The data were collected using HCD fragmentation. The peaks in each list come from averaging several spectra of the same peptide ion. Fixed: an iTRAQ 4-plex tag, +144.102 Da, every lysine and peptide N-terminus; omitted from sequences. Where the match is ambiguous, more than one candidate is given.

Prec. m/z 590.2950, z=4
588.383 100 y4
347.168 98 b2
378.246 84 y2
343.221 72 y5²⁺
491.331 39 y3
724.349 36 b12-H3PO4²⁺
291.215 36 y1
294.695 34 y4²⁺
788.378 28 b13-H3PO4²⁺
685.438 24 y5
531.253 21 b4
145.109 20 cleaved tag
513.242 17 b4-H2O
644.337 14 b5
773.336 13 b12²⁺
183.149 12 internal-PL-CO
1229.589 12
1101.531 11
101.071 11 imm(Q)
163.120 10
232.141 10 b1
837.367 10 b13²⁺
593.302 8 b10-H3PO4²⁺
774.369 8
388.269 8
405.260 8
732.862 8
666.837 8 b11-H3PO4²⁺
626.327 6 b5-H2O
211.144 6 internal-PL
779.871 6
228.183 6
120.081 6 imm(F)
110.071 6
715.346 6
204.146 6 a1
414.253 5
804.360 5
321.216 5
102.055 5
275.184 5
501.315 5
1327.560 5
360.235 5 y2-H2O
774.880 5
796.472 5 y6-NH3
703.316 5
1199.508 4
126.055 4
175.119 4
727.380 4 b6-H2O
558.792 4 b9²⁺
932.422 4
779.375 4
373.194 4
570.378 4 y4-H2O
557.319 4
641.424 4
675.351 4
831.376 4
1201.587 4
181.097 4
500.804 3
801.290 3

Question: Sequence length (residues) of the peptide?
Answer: 18 residues.

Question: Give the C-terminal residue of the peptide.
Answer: It is lysine (K).

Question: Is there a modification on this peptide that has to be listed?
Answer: Yes, namely phosphorylation on S10.

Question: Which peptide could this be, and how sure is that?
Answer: SDPSLTSQRS[+79.9663]FDQPPLSK
Conf.: probable, 85%
Not ruled out: SDPSLTS[+79.9663]QRSFDQPPLSK, outside chance, 10%
The fragments leave the site open.

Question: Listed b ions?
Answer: b1, b2, b4, b5, b9, b12 and b13.

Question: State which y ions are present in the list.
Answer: y1, y2, y3, y4 and y5.

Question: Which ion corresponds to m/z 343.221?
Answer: At m/z 343.221 the ion is y5²⁺, which denotes the last 5 residues (PPLSK), charge 2+.